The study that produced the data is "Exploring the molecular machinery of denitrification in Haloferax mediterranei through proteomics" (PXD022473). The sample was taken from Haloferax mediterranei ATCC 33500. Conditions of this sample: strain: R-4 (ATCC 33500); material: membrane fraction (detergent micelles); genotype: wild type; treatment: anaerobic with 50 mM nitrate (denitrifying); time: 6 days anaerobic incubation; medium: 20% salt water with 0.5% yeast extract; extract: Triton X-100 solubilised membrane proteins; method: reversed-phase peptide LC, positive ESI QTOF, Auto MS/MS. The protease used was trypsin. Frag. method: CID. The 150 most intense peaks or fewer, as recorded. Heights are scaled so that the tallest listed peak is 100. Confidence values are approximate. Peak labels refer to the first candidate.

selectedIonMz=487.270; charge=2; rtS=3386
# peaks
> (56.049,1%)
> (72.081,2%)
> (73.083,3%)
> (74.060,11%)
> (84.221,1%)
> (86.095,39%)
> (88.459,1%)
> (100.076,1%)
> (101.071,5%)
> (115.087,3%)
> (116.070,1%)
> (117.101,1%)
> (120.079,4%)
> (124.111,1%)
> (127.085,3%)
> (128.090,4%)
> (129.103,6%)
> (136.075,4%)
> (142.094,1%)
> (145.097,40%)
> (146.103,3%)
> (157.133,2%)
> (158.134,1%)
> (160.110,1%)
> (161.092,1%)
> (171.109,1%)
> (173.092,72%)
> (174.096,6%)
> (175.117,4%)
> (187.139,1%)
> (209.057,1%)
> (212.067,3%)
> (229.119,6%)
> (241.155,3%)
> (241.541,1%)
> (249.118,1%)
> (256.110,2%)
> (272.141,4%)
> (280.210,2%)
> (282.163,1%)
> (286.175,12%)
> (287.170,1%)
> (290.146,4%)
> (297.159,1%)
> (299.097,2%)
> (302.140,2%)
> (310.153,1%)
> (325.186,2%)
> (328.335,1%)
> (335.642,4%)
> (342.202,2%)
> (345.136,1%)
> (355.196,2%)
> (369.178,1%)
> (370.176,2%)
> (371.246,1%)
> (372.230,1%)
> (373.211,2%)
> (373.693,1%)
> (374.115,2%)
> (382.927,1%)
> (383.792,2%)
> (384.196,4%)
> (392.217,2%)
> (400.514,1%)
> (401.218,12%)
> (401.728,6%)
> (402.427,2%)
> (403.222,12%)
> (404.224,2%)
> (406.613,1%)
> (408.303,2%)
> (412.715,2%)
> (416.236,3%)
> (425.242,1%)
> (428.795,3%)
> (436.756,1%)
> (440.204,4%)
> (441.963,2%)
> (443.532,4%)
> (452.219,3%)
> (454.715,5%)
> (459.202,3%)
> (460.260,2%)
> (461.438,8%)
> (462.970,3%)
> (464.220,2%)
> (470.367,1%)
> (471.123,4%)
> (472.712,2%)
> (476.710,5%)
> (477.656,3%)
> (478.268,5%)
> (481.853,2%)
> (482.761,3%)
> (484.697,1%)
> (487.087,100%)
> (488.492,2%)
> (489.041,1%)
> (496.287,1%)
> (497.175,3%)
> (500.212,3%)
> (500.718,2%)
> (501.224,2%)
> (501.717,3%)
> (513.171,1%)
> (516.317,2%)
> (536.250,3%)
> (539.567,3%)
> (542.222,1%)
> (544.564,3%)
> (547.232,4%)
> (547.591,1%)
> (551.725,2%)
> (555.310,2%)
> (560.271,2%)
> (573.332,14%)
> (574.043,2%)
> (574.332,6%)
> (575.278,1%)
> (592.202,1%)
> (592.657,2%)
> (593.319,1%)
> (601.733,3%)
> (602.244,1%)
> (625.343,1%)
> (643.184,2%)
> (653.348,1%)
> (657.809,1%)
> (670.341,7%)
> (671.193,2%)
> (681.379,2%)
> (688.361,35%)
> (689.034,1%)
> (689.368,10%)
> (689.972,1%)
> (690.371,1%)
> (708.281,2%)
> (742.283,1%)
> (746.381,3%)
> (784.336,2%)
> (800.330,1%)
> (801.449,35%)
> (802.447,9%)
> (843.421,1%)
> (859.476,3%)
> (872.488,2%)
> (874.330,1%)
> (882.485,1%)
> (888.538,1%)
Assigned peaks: 175.117: y1, 290.146: y2, 403.222: y3, 516.317: y4, 573.332: y5, 287.170: y5²⁺, 688.361: y6, 801.449: y7, 872.488: y8, 173.092: b2, 286.175: b3, 670.341: y6-H2O, 392.217: y7-H2O²⁺, 74.060: a1, 145.097: a2, 478.268: p-H2O²⁺, 229.119: ID internal, 342.202: LLD internal, 86.095: imm(L/I), 174.096: b2 iso1, 404.224: y3 iso1, 574.332: y5 iso1, 689.368: y6 iso1, 690.371: y6 iso2, 802.447: y7 iso1
Assignment: TAIDGLLDR
Confidence in the match: firm
Chemical formula: C41H72N12O15
Calculated mass: 972.5240 Da
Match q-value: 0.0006
From protein: Acetyl-CoA acetyltransferase (yqeF, I3RAB8)
Precursor neutral mass: 972.525 Da